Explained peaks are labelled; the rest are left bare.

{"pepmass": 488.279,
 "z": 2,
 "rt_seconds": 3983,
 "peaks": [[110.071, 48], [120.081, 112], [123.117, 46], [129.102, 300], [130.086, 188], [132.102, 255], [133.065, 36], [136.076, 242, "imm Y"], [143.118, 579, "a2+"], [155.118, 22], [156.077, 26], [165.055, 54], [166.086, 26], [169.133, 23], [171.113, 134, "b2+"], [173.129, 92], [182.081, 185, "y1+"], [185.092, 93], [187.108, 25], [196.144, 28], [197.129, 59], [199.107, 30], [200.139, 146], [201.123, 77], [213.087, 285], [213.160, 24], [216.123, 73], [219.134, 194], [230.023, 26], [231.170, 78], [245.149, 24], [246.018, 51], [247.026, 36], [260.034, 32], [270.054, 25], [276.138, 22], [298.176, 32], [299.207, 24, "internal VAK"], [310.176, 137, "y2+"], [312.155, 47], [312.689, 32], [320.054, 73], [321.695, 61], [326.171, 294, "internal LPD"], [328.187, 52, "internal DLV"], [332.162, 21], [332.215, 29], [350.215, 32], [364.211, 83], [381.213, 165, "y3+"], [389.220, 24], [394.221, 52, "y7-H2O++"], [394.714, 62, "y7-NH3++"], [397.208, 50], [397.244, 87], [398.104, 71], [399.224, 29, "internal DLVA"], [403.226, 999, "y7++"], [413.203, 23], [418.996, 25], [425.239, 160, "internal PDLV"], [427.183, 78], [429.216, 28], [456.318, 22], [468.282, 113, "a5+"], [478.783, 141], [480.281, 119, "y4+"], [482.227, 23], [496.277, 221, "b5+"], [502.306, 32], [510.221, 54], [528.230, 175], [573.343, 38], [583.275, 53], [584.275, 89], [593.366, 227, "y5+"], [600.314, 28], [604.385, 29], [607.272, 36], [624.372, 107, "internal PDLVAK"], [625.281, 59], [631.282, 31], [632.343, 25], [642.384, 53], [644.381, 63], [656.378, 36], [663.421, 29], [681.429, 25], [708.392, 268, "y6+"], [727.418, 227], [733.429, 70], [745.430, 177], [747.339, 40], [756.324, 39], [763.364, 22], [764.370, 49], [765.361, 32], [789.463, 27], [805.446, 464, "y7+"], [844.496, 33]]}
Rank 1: GLPDLVAKY - 99%
PTMs: none; Molecular formula: C46H74N10O13; Theoretical neutral mass: 974.5437 Da; From protein: Death-associated protein kinase 1 (DAPK1, P53355); Residues: 1335-1343

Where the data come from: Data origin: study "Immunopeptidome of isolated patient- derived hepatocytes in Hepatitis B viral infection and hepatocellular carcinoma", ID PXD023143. The analysed material came from Homo sapiens. Sample conditions: extract: HLA-I bound peptides (immunoprecipitation). Digestion protocol: none (no protease). The instrument in this experiment was Orbitrap Fusion Lumos; ions were fragmented by HCD.